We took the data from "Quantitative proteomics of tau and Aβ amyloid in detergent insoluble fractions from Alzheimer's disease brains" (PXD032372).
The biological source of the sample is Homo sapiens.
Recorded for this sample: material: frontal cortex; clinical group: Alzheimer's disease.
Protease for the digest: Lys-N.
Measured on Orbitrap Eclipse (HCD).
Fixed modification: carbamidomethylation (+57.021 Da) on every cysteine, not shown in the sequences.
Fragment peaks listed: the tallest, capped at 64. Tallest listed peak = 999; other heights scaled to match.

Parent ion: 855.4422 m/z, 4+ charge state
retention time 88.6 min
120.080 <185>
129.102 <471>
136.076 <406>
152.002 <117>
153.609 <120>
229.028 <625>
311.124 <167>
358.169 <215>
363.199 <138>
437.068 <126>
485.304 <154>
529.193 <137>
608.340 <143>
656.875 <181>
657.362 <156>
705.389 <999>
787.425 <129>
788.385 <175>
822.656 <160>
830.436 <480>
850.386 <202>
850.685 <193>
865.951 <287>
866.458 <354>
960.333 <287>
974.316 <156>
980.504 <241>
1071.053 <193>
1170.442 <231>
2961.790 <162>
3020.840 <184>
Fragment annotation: [(608.340, "y12²⁺"), (656.875, "y13²⁺"), (705.389, "y14²⁺"), (830.436, "y16²⁺"), (865.951, "y17²⁺"), (363.199, "b3"), (788.385, "b14²⁺"), (120.080, "immonium F"), (136.076, "immonium Y"), (866.458, "y17²⁺ 13C")]
Call: KFSPIEEAKDVESDLASYPPPAVSSSLVSRGR [about even]
Observed mass: 3417.740 Da